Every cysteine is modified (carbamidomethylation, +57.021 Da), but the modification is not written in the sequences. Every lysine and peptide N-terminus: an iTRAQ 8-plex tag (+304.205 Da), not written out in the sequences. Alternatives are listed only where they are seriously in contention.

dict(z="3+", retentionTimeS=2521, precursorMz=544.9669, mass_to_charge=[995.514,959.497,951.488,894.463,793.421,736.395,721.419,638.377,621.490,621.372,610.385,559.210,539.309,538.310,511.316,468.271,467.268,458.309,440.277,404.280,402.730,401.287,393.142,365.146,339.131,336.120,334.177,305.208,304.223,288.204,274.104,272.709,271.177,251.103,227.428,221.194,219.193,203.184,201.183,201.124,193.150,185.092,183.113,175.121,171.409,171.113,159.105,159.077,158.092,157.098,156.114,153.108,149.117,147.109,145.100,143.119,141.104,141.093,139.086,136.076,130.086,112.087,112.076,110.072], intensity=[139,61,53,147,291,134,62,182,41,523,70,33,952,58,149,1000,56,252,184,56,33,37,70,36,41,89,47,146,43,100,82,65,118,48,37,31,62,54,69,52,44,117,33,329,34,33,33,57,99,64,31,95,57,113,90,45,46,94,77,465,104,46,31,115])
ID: YAVTTGDYGIIR, very strong, 99%
Formula: C67[13C]7H117N18[15N]O22; Bonds covered: 11 of 11; Order taken from the database: none
Fragment matches: 112.087 imm. R-NH3 | 136.076 imm. Y | 143.119 int. AV-CO | 158.092 y1-NH3 | 159.077 int. TG | 171.113 int. AV | 175.121 y1 | 183.113 int. VT-H2O | 201.124 int. VT | 271.177 y2-NH3 | 274.104 int. TGD | 288.204 y2 | 334.177 int. YGI | 336.120 int. GDY | 393.142 int. GDYG | 401.287 y3 | 440.277 a1 | 458.309 y4 | 468.271 b1 | 511.316 a2 | 539.309 b2 | 610.385 a3 | 621.372 y5 | 638.377 b3 | 721.419 b4-H2O | 736.395 y6 | 793.421 y7 | 894.463 y8 | 995.514 y9

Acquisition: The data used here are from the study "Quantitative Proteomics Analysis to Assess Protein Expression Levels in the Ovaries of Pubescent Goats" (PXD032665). The sample material stems from Capra hircus. The sample: strain: Anhui white goat; material: ovary; itraq mix: prepubertal and pubertal ovaries. Enzymatic digestion was performed using trypsin. Instrument of acquisition: Q Exactive HF.